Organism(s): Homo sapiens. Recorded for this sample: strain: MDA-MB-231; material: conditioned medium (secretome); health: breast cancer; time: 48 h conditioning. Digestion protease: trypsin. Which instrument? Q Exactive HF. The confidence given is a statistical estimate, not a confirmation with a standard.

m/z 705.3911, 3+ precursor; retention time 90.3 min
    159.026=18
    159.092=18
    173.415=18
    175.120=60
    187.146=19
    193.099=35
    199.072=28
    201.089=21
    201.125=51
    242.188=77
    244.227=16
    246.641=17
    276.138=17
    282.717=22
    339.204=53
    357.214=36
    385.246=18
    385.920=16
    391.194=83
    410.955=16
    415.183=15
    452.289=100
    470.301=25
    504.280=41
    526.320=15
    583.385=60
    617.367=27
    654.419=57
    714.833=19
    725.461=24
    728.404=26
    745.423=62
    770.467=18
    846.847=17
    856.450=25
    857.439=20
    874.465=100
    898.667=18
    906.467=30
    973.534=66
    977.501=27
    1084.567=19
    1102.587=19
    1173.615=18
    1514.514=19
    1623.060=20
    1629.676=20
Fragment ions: 175.12 (y1), 201.09 (int. EA), 201.13 (int. SL), 242.19 (a2), 339.20 (b3-H2O), 357.21 (b3), 385.25 (int. SLLA), 391.19 (y3), 452.29 (b4-H2O), 470.30 (b4), 504.28 (y4), 583.39 (b5), 617.37 (y5), 654.42 (b6), 725.46 (b7), 728.40 (y6-NH3), 745.42 (y6), 856.45 (y7-H2O), 857.44 (y7-NH3), 874.47 (y7), 973.53 (y8), 1084.57 (y9-H2O), 1102.59 (y9), 1173.62 (y10)
Best candidate: (cam)-IVSLLAASEAEVEQLLSER (moderate, 75%)
Precursor neutral mass: 2113.151 Da